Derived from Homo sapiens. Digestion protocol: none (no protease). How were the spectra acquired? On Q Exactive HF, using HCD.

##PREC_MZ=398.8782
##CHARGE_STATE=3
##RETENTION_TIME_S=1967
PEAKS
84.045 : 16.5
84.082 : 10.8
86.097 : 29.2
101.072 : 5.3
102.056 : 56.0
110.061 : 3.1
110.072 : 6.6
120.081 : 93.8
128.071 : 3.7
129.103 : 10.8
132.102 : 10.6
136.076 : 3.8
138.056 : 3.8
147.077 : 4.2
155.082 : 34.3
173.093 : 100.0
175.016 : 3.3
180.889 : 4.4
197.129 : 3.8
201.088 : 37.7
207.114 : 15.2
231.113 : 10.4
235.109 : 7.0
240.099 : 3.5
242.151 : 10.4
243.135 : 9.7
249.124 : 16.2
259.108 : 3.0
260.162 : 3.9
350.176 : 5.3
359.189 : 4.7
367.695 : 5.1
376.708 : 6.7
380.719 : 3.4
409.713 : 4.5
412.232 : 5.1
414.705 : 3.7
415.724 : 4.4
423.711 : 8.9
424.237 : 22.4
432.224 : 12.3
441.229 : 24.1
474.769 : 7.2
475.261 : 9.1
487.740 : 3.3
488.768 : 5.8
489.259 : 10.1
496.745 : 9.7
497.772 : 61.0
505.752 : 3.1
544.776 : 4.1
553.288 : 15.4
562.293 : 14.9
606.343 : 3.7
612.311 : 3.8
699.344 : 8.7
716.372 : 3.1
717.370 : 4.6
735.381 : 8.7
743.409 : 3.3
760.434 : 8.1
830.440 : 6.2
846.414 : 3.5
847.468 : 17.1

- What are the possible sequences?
  AEFSSRKEQL (prob. 0.99)

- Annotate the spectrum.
  84.05 immonium E-H2O
84.08 immonium K-NH3
86.10 immonium L/I
101.07 immonium Q
102.06 immonium E
120.08 immonium F
132.10 y1+
173.09 a2+
201.09 b2+
207.11 int. FS-CO
235.11 int. FS
242.15 y2-H2O+
243.14 y2-NH3+
260.16 y2+
380.72 y6++
415.72 y7-NH3++
424.24 y7++
488.77 y8-H2O++
489.26 y8-NH3++
497.77 y8++
553.29 y9-H2O++
562.29 y9++
743.41 y6-NH3+
760.43 y6+
830.44 y7-NH3+
847.47 y7+

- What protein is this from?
  Vacuolar protein sorting-associated protein 52 homolog (VPS52, Q8N1B4), residues 552 to 561.

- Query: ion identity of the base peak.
  The peak at m/z 173.093 comes from a2+, that is, the first 2 residues (AE), charge 1+, minus CO.